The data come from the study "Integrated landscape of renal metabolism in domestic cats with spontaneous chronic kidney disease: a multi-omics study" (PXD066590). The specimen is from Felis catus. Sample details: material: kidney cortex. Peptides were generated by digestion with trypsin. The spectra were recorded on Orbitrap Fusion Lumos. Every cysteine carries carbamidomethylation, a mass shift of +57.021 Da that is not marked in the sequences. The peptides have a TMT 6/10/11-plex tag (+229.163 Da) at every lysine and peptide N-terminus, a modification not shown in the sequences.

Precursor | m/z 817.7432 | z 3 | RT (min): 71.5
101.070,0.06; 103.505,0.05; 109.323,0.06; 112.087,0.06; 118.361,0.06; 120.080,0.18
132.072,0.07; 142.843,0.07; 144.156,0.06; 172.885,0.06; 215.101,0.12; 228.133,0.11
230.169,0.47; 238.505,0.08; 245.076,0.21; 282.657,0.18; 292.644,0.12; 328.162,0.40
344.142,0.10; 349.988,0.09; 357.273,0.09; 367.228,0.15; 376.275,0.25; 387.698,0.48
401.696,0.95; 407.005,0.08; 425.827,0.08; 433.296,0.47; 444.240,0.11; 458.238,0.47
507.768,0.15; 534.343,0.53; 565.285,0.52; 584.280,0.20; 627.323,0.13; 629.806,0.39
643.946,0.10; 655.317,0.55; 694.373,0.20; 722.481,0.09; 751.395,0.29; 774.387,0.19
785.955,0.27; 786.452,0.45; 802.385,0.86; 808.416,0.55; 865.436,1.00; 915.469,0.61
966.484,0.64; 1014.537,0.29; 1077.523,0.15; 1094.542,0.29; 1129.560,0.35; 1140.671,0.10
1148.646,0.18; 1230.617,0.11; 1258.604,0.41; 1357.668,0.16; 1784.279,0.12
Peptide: HGCAFLVDEVQTGGGCTGK
Estimated probability: 0.99
Other possibilities: nothing close
Elemental formula: C98[13C]8H169N27[15N]2O33S2
Theoretical neutral mass: 2450.2088 Da
Error: -0.4 ppm
Intensity explained: 81%
Bonds covered: 17 of 18
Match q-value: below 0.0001
Source protein: 4-aminobutyrate aminotransferase, mitochondrial (ABAT, A0ABI7WPM3)
Position in protein: 319-337
Taxon: Felis catus
Observed mass: 2450.208 Da
Assignments:
immonium Q: 101.070
immonium F: 120.080
internal-VD: 215.101
internal-VQ: 228.133
whole tag: 230.169
internal-DE: 245.076
b3²⁺: 292.644
b4²⁺: 328.162
internal-VDE: 344.142
b1: 367.228
y1: 376.275
b5²⁺: 401.696
y2: 433.296
b6²⁺: 458.238
b7²⁺: 507.768
y3: 534.343
b8²⁺: 565.285
b3: 584.280
a4: 627.323
b9²⁺: 629.806
b4: 655.317
y4: 694.373
y5: 751.395
a5: 774.387
b5: 802.385
y6: 808.416
y7: 865.436
b6: 915.469
y8: 966.484
b7: 1014.537
y9-NH3: 1077.523
y9: 1094.542
b8: 1129.560
a9: 1230.617
b9: 1258.604
b10: 1357.668